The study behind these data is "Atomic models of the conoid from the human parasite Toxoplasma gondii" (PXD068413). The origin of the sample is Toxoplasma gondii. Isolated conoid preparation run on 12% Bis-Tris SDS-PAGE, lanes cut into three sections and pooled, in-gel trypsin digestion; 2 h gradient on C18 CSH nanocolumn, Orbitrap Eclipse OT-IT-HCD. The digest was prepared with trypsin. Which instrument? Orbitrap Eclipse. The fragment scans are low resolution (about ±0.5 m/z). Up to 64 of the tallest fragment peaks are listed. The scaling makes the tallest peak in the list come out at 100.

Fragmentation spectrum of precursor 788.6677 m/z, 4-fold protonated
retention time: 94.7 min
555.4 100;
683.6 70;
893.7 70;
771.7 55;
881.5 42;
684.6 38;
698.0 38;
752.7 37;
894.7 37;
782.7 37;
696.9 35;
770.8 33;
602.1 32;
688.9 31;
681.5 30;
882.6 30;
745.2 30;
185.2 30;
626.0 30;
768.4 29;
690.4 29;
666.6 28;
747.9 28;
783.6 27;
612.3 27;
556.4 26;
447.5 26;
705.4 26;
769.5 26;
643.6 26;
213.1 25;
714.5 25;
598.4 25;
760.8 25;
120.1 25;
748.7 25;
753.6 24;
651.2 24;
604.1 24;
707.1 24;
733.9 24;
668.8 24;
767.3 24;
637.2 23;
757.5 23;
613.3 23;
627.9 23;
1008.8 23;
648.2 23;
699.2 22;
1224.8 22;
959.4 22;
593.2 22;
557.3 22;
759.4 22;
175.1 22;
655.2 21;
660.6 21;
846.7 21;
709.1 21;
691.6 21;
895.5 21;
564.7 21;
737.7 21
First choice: LVVTPQSGVPSSASLSM(+15.99)PQDFNPLQPLVAR (strong, 90%)
PTMs: oxidation on M17
Matched intensity: 32%
Backbone bonds with an ion: 7 of 29
Organism: Toxoplasma gondii
Observed mass: 3150.642 Da
Order not shown by the fragments: L1-V2, V3-G8, P10-N22, P23-L24, P26-A29
Fragment assignments:
120.1 imm. F
175.1 y1
185.2 a2
213.1 b2
447.5 y8++
555.4 y5
556.4 y5 isotope
666.6 y6-NH3
683.6 y6
684.6 y6 isotope
782.7 b8
881.5 b9
882.6 b9 isotope
893.7 y8
894.7 y8 isotope